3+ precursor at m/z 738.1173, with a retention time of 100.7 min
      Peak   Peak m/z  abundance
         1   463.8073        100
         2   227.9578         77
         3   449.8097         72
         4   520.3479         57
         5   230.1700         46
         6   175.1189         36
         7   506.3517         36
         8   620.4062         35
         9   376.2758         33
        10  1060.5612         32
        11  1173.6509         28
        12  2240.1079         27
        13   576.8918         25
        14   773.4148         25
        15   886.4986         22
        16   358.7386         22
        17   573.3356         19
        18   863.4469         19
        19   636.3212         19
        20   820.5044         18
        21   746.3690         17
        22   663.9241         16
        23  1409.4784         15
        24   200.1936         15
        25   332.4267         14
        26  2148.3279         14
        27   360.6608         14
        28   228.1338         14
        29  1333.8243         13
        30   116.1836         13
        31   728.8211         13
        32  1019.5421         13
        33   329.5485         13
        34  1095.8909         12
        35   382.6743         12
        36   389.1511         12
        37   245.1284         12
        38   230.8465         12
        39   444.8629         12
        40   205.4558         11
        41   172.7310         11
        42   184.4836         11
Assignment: [TMT6plex]-EK[TMT6plex]PIIISSIAELLGDR
Estimated confidence: firm, 99%
Modified residues: a TMT 6/10/11-plex tag on the N-terminus and a TMT 6/10/11-plex tag on K2
Molecular formula: C94[13C]8H176N22[15N]2O29
Theoretical neutral mass: 2211.3244 Da
Explained intensity: 46%
Taxon: Drosophila melanogaster
Neutral mass: 2211.330 Da
Order not fixed by the main ion series: E1-K2, P3-I4, A10-E11, L12-D15
Marked peaks: 175.12 y1; 230.17 intact tag; 358.74 b2++; 463.81 b4++; 520.35 b5++; 573.34 y5; 576.89 b6++; 620.41 b7++; 663.92 b8++; 773.41 y7; 820.50 b11++; 886.50 y8; 1060.56 y10; 1173.65 y11

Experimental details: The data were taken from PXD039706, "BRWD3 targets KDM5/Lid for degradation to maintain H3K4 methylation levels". The sample originates from Drosophila melanogaster. Sample conditions: material: embryos; time: 18-24 h after egg laying; extract: anti-HA immunoprecipitation; mixed conditions: BRWD3-HA IP and Oregon-R control IP, 3 replicates each. The proteins had been digested by trypsin. Mass spectrometer Orbitrap Fusion, fragmentation HCD.